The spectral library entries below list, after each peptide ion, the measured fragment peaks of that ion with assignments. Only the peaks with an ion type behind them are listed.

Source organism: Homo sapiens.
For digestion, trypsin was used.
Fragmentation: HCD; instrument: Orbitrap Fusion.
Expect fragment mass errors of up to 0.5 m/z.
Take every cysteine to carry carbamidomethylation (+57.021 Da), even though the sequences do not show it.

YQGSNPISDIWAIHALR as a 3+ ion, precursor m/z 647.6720
1) 136.15/100 [Imm-Y]
2) 159.15/23 [Imm-W]
3) 175.15/10 [y1]
4) 248.67/12 [y4++]
5) 275.19/14 [b2-NH3]
6) 292.26/28 [b2]
7) 340.91/9 [y6++]
8) 349.24/11 [b3]
9) 359.33/23 [y3]
10) 433.92/10 [y7++]
11) 464.90/8 [y12+++]
12) 496.34/47 [y4]
13) 497.36/10 [y4 13C]
14) 533.29/9 [b5-NH3]
15) 538.36/9 [b10++]
16) 550.27/13 [b5]
17) 591.47/22 [y10++ or y5-H2O]
18) 609.43/29 [y5]
19) 610.43/10 [y5 13C]
20) 680.49/55 [y6]
21) 681.47/24 [y6 13C]
22) 696.62/38 [y12++]
23) 866.57/92 [y7]
24) 867.57/35 [y7 13C]
25) 979.61/29 [y8]
26) 980.62/16 [y8 13C]
27) 1094.63/28 [y9]
28) 1095.61/17 [y9 13C]
29) 1181.65/94 [y10]
30) 1182.67/59 [y10 13C]
31) 1294.79/14 [y11]
32) 1295.80/9 [y11 13C]
33) 1391.86/14 [y12]
34) 1392.82/12 [y12 13C]
ID confidence: almost certain